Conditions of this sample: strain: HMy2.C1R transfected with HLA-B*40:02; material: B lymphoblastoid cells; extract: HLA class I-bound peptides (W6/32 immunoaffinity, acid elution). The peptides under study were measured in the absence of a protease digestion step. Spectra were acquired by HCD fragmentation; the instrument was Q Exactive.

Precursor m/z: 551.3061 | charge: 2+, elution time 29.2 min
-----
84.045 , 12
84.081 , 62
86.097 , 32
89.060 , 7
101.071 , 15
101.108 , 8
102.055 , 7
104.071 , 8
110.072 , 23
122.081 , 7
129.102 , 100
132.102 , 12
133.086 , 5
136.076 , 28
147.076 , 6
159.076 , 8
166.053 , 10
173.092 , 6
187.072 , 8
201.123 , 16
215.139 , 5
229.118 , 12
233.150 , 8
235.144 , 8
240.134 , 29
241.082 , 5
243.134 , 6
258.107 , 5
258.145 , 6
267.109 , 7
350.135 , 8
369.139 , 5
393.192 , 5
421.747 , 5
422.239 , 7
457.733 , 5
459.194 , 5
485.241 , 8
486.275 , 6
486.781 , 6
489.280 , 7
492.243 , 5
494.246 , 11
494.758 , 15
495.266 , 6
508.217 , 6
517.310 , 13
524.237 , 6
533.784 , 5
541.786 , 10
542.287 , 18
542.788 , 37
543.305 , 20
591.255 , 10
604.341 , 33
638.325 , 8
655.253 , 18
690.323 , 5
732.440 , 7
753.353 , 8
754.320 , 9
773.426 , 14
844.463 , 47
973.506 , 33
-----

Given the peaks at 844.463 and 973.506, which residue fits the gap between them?
It works out to 129.043, which fits glutamate (E) (residue mass 129.043).

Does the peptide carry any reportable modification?
Modifications to report: none.

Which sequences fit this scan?
KEAGNINRSL
Match confidence: 99%
Also possible: n/a

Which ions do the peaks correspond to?
84.045 [immonium E-H2O], 84.081 [immonium K-NH3], 86.097 [immonium L/I], 101.108 [a1], 102.055 [immonium E], 132.102 [y1], 201.123 [y2-H2O], 240.134 [b2-H2O], 258.107 [int EAG], 258.145 [b2], 489.280 [y4], 542.788 [prec-NH3²⁺], 773.426 [y7], 844.463 [y8], 973.506 [y9]

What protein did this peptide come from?
Kinesin-like protein KIF15 (KIF15, Q9NS87), residues 283 to 292.

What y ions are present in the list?
y1, y4, y7, y8 and y9.

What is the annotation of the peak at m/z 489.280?
The signal at m/z 489.280 is annotated y4: the last 4 residues (NRSL), charge 1+.